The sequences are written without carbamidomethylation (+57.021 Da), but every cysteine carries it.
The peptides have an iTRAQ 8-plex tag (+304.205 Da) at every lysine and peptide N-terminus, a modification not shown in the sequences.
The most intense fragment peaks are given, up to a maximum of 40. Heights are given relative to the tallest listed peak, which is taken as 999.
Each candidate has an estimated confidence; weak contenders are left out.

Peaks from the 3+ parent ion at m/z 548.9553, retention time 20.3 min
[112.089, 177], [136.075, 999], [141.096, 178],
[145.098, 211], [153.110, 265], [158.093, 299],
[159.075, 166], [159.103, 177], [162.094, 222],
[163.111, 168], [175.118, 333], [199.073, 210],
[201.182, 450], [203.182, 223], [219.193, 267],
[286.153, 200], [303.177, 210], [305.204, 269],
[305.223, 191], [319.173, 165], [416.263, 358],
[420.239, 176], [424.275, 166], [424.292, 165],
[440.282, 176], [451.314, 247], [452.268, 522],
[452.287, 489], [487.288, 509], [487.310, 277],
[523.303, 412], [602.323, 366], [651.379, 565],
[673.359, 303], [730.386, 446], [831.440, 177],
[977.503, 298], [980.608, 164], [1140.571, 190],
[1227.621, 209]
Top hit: FAQYTGAN[Deamidated]AIAGR [good]
Modifications: deamidation on N8
Formula: C66[13C]7H113N20[15N]O22
Calculated monoisotopic mass: 1643.8574 Da
Bond coverage: 9 of 12
Order not shown by the fragments: A2-Q3, N8-A9, A11-G12
Fragment assignments: imm(Y) (136.075), y1-NH3 (158.093), int. TG (159.075), y1 (175.118), y3-NH3 (286.153), y3 (303.177), y4 (416.263), a1 (424.292), b1 (452.287), y6 (602.323), b3 (651.379), y7 (673.359), y8 (730.386), y9 (831.440), b8-H2O (1140.571)

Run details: The material is from Arachis hypogaea. Recorded for this sample: run type: fraction series; material: shell; extract: high-pH reversed-phase peptide fraction; itraq channels: mixed treatment conditions. The sample was digested using trypsin. Instrument | TripleTOF 5600.